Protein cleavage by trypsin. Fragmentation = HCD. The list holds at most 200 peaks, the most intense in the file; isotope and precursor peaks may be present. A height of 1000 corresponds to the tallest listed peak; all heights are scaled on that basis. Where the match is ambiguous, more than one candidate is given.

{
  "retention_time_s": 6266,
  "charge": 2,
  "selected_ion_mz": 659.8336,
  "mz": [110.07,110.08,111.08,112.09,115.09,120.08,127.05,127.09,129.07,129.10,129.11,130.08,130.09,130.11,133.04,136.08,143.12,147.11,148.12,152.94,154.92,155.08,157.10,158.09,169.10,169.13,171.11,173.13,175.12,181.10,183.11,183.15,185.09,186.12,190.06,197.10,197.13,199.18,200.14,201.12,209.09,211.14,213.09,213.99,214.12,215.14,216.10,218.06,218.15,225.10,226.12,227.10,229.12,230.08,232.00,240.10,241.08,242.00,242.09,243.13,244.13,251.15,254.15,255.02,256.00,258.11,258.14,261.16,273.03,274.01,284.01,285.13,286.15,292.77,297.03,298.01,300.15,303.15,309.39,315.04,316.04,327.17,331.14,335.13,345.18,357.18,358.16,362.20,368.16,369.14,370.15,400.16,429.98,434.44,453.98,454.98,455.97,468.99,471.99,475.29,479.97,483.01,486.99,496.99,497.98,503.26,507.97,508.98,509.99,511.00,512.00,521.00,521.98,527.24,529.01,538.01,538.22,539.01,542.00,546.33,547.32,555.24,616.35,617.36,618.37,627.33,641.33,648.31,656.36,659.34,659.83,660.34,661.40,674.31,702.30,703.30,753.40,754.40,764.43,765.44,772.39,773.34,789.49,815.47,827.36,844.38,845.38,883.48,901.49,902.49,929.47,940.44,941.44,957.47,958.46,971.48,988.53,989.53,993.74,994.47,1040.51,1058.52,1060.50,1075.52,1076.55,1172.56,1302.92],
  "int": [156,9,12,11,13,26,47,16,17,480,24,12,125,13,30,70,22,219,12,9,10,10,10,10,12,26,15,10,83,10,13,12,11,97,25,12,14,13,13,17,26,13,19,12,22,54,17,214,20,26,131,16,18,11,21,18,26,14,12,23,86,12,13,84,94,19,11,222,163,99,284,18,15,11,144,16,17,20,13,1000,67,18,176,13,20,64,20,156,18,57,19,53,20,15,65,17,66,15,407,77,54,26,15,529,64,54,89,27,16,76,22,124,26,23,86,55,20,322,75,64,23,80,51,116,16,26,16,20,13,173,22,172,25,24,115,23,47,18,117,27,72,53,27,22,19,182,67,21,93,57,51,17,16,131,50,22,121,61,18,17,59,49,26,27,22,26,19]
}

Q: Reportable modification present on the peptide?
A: Yes. Reportable: carbamidomethylation on C1.

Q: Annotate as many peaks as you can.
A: 147.11 y1, 261.16 y2, 362.20 y3, 475.29 y4, 546.33 y5, 617.36 y6, 764.43 y7, 901.49 y8, 988.53 y9, 218.06 b2, 331.14 b3, 555.24 b5, 702.30 b6, 773.34 b7, 844.38 b8, 957.47 b9, 1058.52 b10, 1172.56 b11, 129.10 y1-H2O, 130.09 y1-NH3, 244.13 y2-NH3, 345.18 y3-NH3, 883.48 y8-H2O, 400.16 b4-H2O, 1040.51 b10-H2O, 133.04 a1, 190.06 a2, 303.15 a3, 527.24 a5, 674.31 a6, 929.47 a9, 659.83 precursor^2, 258.14 int. GLS, 110.07 immonium H, 120.08 immonium F, 111.08 immonium H isotope, 148.12 y1 isotope, 618.37 y6 isotope, 765.44 y7 isotope, 845.38 b8 isotope, 902.49 y8 isotope, 958.46 b9 isotope, 989.53 y9 isotope

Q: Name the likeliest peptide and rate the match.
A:
#1 C(+57.02)GLSHFAALTNK (prob. 99%)

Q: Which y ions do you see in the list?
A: y1, y2, y3, y4, y5, y6, y7, y8 and y9.

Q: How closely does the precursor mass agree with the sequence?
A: Using the theoretical m/z of 659.8323, one obtains an error of +2.0 ppm.

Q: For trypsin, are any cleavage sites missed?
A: None were missed.

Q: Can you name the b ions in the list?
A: b2, b3, b5, b6, b7, b8, b9, b10 and b11.